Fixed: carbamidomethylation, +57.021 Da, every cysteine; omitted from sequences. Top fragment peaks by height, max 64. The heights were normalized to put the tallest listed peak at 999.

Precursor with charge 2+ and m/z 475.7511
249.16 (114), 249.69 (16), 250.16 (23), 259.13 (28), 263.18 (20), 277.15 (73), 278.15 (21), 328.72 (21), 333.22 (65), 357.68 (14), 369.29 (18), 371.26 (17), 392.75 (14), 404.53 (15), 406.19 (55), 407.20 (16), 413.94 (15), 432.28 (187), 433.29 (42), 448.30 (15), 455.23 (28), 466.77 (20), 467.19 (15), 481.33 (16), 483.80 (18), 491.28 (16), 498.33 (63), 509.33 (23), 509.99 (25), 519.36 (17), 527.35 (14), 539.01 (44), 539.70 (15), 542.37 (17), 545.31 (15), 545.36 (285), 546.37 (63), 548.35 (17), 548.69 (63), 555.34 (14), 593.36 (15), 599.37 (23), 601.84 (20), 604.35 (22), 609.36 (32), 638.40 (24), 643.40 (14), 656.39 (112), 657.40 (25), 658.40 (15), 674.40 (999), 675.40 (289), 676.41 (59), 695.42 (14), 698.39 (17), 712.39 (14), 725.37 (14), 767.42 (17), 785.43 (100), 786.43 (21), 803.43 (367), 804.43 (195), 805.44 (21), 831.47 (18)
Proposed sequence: FERLEKE
How sure: good
PTMs: none
Calculated monoisotopic mass: 949.4869 Da
Mass error: +0.8 ppm
Share of listed intensity explained: 60%
Protein match: cAMP-dependent protein kinase type I-alpha regulatory subunit (PRKAR1A, P10644)
Protein positions: 54-60
Taxon: Homo sapiens
Specificity: one end was not made by the enzyme
Identified fragments: 674.40 -> y5, 803.43 -> y6, 675.40 -> b5, 804.43 -> y6 13C, 249.16 -> a2, 656.39 -> y5-H2O, 785.43 -> b6-H2O or y6-H2O, 277.15 -> b2, 546.37 -> b4, 676.41 -> b5 13C, 433.29 -> b3

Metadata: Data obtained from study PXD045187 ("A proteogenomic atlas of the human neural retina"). Taxon: Homo sapiens. Sample conditions: material: neural retina; clinical group: healthy (no visual impairment). Digest: chymotrypsin. The measurements were made on timsTOF Pro 2. Fragments were measured at unit resolution, so match them within 0.5 m/z.